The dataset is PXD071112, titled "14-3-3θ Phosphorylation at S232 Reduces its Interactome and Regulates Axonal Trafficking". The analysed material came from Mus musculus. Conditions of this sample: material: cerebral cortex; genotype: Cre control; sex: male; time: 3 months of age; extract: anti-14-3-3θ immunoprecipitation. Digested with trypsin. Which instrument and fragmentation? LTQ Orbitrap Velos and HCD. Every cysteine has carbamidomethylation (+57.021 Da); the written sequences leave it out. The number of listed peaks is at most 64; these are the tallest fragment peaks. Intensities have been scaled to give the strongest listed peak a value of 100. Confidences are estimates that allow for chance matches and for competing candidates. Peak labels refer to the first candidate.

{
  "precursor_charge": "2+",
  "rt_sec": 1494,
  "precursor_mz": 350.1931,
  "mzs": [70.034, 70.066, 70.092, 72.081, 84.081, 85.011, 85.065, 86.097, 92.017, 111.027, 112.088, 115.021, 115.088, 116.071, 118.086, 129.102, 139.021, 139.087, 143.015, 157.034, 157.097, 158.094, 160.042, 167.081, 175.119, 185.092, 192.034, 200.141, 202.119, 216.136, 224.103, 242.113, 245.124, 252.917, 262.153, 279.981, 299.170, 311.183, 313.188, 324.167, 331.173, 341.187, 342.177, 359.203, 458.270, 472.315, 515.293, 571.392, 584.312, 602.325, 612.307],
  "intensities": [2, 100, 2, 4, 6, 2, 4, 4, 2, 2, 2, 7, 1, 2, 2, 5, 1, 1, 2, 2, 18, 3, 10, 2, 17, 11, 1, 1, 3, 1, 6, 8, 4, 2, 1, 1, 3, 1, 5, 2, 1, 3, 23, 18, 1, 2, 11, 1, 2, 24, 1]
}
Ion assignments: 175.119 y1; 262.153 y2; 359.203 y3; 458.270 y4; 242.113 b3; 158.094 y1-NH3; 245.124 y2-NH3; 342.177 y3-NH3; 224.103 b3-H2O; 157.097 internal PS-CO; 167.081 internal PS-H2O; 185.092 internal PS; 70.066 immonium P; 72.081 immonium V; 112.088 immonium R-NH3
What it could be:
- SGPVPSR | 60%
- SPGVPSR | 30%
Two adjacent residues could be the other way round.
Observed mass: 698.372 Da